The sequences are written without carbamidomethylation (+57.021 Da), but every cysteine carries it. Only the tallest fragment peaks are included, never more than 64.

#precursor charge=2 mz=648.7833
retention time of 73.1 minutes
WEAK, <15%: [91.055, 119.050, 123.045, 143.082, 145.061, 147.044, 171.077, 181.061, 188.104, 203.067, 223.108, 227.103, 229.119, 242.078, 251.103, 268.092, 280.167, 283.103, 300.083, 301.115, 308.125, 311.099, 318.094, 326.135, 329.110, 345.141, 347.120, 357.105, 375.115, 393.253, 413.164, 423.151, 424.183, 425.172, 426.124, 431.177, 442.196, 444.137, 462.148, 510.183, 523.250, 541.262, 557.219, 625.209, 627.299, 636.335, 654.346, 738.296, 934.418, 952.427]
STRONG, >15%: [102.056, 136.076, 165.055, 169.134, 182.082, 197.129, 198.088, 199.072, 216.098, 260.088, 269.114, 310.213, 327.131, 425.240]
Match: NTEPVLDSDGSY - 0.99
Modifications: none; Molecular formula: C54H81N13O24; Monoisotopic mass: 1295.5517 Da; Precursor error: +0.2 ppm; Matched intensity: 79%; Backbone bonds with an ion: 8 of 11; Precursor neutral mass: 1295.552 Da
Interpreted peaks:
imm(E) 102.06
imm(Y) 136.08
internal GS 145.06
internal PV-CO 169.13
y1 182.08
a2 188.10
internal PV 197.13
b2-H2O 198.09
b2-NH3 199.07
internal DS 203.07
b2 216.10
internal EP 227.10
internal LD 229.12
internal SDG-H2O 242.08
y2-H2O 251.10
internal SDG 260.09
y2 269.11
internal DSD-H2O 300.08
y3-H2O 308.13
internal PVL 310.21
internal DSD 318.09
y3 326.14
b3-H2O 327.13
b3 345.14
internal SDGS 347.12
internal DSDG 375.12
y4-H2O 423.15
b4-H2O 424.18
b4-NH3 425.17
internal PVLD 425.24
internal LDSD 431.18
b4 442.20
y5-H2O 510.18
b5-H2O 523.25
b5 541.26
y6-H2O 625.21
internal PVLDSD 627.30
b6-H2O 636.34
b6 654.35
y7-H2O 738.30
y9-H2O 934.42
y9 952.43

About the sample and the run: Digested with trypsin. Fragmentation was carried out by HCD, with Q Exactive HF as the instrument.